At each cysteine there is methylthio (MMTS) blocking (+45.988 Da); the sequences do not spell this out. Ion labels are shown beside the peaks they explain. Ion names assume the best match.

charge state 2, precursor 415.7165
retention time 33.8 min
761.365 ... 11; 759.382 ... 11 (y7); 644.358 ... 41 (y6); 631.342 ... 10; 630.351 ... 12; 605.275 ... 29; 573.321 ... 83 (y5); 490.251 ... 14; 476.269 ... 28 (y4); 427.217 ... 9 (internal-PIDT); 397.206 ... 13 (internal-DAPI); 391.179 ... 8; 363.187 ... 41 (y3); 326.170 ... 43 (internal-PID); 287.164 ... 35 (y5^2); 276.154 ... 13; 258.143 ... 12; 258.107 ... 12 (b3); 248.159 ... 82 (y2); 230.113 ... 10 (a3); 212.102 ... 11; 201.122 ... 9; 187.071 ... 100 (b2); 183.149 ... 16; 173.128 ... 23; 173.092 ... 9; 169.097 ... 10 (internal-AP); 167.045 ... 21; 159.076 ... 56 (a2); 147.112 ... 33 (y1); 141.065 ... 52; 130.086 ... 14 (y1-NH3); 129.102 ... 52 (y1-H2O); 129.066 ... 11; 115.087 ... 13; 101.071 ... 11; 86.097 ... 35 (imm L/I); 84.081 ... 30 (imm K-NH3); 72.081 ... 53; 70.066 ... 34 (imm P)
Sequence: ADAPIDTK (prob. 99%)
Mods: none
Theoretical neutral mass: 829.4181 Da
Mass error: +0.4 ppm
Backbone bonds with an ion: 7 of 7
From protein: Glycolipid 2-alpha-mannosyltransferase (KRE2, P27809)
Position in protein: 97-104
Taxon: Saccharomyces cerevisiae
Neutral mass: 829.418 Da
Residues whose order the peaks leave open: none
Likely also present: AGVDVDEK/2 at m/z 416.70, with 129.066 [b2] | 276.154 [y2] | 391.179 [y3] | 490.251 [y4] | 605.275 [y5] | 761.365 [y7]

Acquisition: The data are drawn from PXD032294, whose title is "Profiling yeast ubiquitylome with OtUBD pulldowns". The material is from Saccharomyces cerevisiae. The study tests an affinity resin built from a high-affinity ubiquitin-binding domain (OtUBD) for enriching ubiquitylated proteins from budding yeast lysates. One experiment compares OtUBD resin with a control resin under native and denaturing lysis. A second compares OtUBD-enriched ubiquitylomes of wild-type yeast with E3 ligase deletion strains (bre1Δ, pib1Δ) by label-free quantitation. The sample: material: whole cell lysate, affinity pulldown eluate; medium: YPD; time: mid-exponential phase. Proteins were proteolysed with trypsin. Source instrument: Q Exactive.